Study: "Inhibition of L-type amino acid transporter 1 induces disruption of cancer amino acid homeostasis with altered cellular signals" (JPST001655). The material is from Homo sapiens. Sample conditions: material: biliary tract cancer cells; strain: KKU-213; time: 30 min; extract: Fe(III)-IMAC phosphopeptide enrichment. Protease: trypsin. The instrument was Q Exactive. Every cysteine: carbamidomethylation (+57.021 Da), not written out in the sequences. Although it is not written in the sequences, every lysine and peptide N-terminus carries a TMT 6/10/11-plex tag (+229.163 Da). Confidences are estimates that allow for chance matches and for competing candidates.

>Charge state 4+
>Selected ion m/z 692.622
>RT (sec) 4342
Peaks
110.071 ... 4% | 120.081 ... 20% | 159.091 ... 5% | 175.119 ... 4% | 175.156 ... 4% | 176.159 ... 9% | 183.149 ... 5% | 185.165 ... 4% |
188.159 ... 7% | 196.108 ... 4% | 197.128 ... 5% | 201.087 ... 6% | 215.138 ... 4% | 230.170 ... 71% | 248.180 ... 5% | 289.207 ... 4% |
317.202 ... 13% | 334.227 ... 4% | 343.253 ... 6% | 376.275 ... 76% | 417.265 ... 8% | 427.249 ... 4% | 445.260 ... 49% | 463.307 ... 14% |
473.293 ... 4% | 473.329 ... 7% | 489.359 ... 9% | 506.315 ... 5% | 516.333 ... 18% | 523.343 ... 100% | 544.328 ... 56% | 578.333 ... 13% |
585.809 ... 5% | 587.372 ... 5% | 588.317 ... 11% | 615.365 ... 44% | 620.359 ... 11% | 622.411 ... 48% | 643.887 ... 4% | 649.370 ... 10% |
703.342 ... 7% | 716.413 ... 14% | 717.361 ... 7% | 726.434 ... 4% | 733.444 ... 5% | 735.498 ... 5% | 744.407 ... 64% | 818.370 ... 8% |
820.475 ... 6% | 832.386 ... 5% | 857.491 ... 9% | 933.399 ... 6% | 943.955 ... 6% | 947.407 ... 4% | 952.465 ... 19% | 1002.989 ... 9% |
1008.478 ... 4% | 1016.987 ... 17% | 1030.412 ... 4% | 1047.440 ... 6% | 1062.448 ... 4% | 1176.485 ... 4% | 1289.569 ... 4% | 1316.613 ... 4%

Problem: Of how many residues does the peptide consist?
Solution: A total of 18 residues.

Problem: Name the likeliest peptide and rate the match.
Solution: SQVAELNDDDKDDEIVFK [near certain]

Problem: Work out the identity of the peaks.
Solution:
- 120.081: immonium F
- 201.087: AE internal
- 230.170: tag ion
- 289.207: a1
- 317.202: b1
- 376.275: y1
- 417.265: a2
- 427.249: b2-H2O
- 445.260: b2
- 473.293: DK internal
- 506.315: y2-NH3
- 516.333: a3
- 523.343: y2
- 544.328: b3
- 587.372: a4
- 588.317: DDK internal
- 615.365: b4
- 622.411: y3
- 703.342: DDDK internal
- 716.413: a5
- 717.361: KDDE internal
- 726.434: y8^2
- 735.498: y4
- 744.407: b5
- 857.491: b6
- 943.955: b13-NH3^2
- 952.465: b13^2
- 1008.478: b14-NH3^2
- 1016.987: b14^2
- 1316.613: b10

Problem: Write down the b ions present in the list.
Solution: b1, b2, b3, b4, b5, b6, b10, b13 and b14.

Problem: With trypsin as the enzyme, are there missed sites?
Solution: Number missed: 1, directly after K11.